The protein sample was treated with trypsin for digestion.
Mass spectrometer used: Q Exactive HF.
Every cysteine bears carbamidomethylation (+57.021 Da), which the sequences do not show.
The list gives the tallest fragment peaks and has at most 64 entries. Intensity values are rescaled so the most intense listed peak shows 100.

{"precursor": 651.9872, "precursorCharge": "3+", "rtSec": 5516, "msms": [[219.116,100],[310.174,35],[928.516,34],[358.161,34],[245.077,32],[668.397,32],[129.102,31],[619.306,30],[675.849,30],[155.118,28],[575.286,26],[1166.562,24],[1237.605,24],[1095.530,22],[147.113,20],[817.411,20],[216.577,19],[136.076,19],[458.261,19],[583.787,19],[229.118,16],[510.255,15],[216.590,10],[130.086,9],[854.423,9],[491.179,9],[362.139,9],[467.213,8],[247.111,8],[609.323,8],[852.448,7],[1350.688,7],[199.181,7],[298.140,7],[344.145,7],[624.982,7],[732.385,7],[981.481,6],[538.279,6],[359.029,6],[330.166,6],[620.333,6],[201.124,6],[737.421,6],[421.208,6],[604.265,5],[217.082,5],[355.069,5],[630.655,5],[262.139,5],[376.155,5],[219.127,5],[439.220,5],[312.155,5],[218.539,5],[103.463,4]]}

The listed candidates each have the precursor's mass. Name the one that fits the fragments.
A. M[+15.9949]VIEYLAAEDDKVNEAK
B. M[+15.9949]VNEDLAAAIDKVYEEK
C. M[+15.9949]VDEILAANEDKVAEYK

C, peptide M[+15.9949]VDEILAANEDKVAEYK. Matched b and y ions by option: 3 for A, 3 for B and 21 for C.

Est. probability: 99%
Peak assignments:
219.116	a2
310.174	y2
358.161	int. DEI
245.077	int. DE
129.102	y1-H2O
619.306	y11(2+)
675.849	y12(2+)
1166.562	y10
1237.605	y11
1095.530	y9
147.113	y1
136.076	Imm-Y
583.787	y10(2+)
510.255	y4
130.086	y1-NH3
854.423	y15(2+)
491.179	b4
362.139	b3
247.111	b2
609.323	y5
852.448	y7
1350.688	y12
298.140	b3-CH4SO
344.145	int. VDE
732.385	y13(2+)
981.481	y8
737.421	y6
421.208	y3-H2O
604.265	b5
217.082	int. DE-CO
630.655	p-CH4SO(3+)
439.220	y3